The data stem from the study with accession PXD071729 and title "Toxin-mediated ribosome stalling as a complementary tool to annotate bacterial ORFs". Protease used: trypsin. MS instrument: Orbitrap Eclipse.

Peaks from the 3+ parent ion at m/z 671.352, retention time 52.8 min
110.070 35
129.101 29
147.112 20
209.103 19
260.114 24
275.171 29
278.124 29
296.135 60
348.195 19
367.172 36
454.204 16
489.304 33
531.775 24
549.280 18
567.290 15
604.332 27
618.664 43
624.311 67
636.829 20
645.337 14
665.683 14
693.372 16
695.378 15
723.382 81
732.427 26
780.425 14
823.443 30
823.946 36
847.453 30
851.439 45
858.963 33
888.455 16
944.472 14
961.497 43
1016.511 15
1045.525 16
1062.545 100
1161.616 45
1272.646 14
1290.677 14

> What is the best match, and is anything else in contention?
ASHASLGVQVTNDKDTLGAK
Estimated confidence: 99%

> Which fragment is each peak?
147.112 (y1), 275.171 (y3), 489.304 (y5), 604.332 (y6), 732.427 (y7), 847.453 (y8), 961.497 (y9), 1062.545 (y10), 531.775 (y10(2+)), 1161.616 (y11), 645.337 (y12(2+)), 823.443 (y16(2+)), 858.963 (y17(2+)), 618.664 (y18(3+)), 296.135 (b3), 367.172 (b4), 454.204 (b5), 567.290 (b6), 624.311 (b7), 723.382 (b8), 851.439 (b9), 129.101 (y1-18), 944.472 (y9-17), 1045.525 (y10-17), 1272.646 (y12-17), 636.829 (y12-17(2+)), 278.124 (b3-18), 549.280 (b6-18), 665.683 (precursor-17(3+)), 209.103 (int HA), 110.070 (Imm-H), 823.946 (y16(2+)+i)